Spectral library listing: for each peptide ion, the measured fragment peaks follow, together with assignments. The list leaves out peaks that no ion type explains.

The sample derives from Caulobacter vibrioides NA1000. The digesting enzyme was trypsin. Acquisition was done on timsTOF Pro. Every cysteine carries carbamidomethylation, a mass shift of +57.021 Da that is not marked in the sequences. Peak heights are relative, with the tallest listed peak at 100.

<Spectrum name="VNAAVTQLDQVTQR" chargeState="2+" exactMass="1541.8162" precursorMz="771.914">
<mass_to_charge>285.154 286.147 356.190 404.223 427.264 438.232 455.263 485.252 485.751 503.293 538.300 539.282 544.784 556.319 656.347 684.364 713.372 746.384 797.454 859.460 912.488 987.522 1088.569 1139.603 1187.639 1258.670 1329.715 1542.829</mass_to_charge>
<intensity>37 5 50 30 11 9 43 4 4 18 9 5 4 7 4 14 4 37 11 37 9 17 100 5 31 13 4 50</intensity>
<label>"b3" "y2-NH3" "b4" "y3" "a5" "b5-NH3" "b5" "y8-H2O^2" "y8-NH3^2" "y4" "b6-H2O" "b6-NH3" "y9^2" "b6" "y12-H2O^2" "b7" "y13-H2O^2" "y6" "b8" "y7" "b9" "y8" "y9" "b11" "y10" "y11" "y12" "precursor"</label>
</Spectrum>
Match probability: 99%

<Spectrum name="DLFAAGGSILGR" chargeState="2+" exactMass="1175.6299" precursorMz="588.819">
<mass_to_charge>201.121 229.116 232.136 345.218 376.182 392.227 429.210 447.224 490.261 518.259 545.338 580.310 602.359 659.381 730.418 801.452 814.400 945.506 948.522</mass_to_charge>
<intensity>7 19 2 17 34 2 2 16 9 5 5 5 11 100 98 77 4 2 38</intensity>
<label>"a2" "b2" "y2" "y3" "b3" "y9-H2O^2" "b4-H2O" "b4" "a5" "b5" "y5" "precursor-NH3^2" "y6" "y7" "y8" "y9" "b9-H2O" "b10" "y10"</label>
</Spectrum>
Match probability: 99%

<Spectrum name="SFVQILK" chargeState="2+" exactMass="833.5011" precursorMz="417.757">
<mass_to_charge>207.112 228.132 260.194 306.182 341.220 355.232 373.278 375.202 462.235 501.337 600.407 747.485</mass_to_charge>
<intensity>7 4 12 4 2 7 17 14 6 28 100 5</intensity>
<label>"a2" "VQ internal" "y2" "a3" "VQI internal" "QIL internal" "y3" "FVQ internal" "b4" "y4" "y5" "y6"</label>
</Spectrum>
Match probability: 95%